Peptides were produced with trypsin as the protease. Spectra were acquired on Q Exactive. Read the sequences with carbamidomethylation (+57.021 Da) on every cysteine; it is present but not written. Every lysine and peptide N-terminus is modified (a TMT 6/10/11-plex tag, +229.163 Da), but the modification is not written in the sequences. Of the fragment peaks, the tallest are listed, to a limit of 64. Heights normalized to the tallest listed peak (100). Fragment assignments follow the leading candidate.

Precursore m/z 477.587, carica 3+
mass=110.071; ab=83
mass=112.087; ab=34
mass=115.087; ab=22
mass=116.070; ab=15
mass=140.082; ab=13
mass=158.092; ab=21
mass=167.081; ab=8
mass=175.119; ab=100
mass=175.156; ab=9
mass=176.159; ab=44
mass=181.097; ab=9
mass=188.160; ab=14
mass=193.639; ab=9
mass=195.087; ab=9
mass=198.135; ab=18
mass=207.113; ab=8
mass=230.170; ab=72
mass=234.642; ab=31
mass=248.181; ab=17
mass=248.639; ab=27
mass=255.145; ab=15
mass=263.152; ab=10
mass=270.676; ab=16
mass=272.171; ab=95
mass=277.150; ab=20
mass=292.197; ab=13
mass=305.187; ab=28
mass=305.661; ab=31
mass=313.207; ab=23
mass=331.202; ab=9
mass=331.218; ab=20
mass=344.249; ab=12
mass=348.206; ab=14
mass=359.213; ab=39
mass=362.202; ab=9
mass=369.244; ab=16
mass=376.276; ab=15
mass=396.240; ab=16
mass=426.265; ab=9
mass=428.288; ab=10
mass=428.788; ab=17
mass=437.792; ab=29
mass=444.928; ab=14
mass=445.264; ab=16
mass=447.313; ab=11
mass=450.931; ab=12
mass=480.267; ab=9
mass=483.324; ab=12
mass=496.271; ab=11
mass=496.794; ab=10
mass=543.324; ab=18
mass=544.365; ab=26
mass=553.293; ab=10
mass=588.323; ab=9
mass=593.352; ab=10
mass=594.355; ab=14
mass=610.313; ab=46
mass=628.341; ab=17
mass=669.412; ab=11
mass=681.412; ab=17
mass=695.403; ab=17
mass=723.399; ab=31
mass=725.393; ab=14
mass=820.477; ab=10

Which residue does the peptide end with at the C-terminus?
R = arginine.

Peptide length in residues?
10 residues in total.

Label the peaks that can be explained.
175.119: y1+ +R; 272.171: y2+ +P; 359.213: b1+ +E; 496.271: b2+ +H; 248.639: b2++; 553.293: b3+ +G; 277.150: b3++; 610.313: b4+ +G; 305.661: b4++; 723.399: b5+ +L; 362.202: b5++; 496.794: b7++ +IR; 158.092: y1-NH3+; 255.145: y2-NH3+; 331.218: a1+; 695.403: a5+; 444.928: p-H3PO4+++; 195.087: internal-HG; 110.071: imm. H; 112.087: imm. R-NH3; 230.170: cleaved tag; 445.264: p-H3PO4+++ isotope

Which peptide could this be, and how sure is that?
EHGGLIRS(ph)PR (firm)

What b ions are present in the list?
b1, b2, b3, b4, b5 and b7.

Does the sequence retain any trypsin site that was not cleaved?
Cleavage was missed after R7, for a total of 1.